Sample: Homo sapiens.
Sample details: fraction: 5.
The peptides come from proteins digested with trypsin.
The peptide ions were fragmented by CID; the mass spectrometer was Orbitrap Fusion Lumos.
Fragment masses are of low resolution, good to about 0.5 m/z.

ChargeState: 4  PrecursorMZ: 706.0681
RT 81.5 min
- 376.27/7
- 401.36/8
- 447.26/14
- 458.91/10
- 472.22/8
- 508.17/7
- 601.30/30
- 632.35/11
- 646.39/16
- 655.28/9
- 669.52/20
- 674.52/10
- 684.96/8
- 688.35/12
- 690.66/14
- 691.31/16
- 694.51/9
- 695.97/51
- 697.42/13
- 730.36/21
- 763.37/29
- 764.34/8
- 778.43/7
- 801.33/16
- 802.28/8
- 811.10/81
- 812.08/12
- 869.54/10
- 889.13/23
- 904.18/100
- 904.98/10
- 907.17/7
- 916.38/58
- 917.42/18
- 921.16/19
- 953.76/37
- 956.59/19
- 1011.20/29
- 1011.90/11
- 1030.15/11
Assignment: [TMT6plex]-ESDAMFAAERAPDWVDAEEC[Carbamidomethyl]HR - secure
PTMs: a TMT 6/10/11-plex tag on the N-terminus and carbamidomethylation on C20; Precursor mass error: -0.1 ppm; Organism: Homo sapiens; Observed mass: 2820.243 Da; Order not fixed by the main ion series: E1-A4, A8-R10, A11-D13, C20-R22
Marked peaks: [(904.18, "b14^2"), (811.10, "b13^2"), (916.38, "y7"), (695.97, "b11-18^2"), (953.76, "b15^2"), (601.30, "y4"), (763.37, "b5"), (1011.20, "b16^2"), (730.36, "y5"), (669.52, "b10^2"), (956.59, "y16^2"), (921.16, "y15^2"), (917.42, "y7 isotope"), (801.33, "y6"), (632.35, "b4"), (1030.15, "y17^2"), (458.91, "y7^2"), (472.22, "y3"), (401.36, "y6^2"), (802.28, "y6 isotope"), (764.34, "b5 isotope"), (508.17, "y8^2")]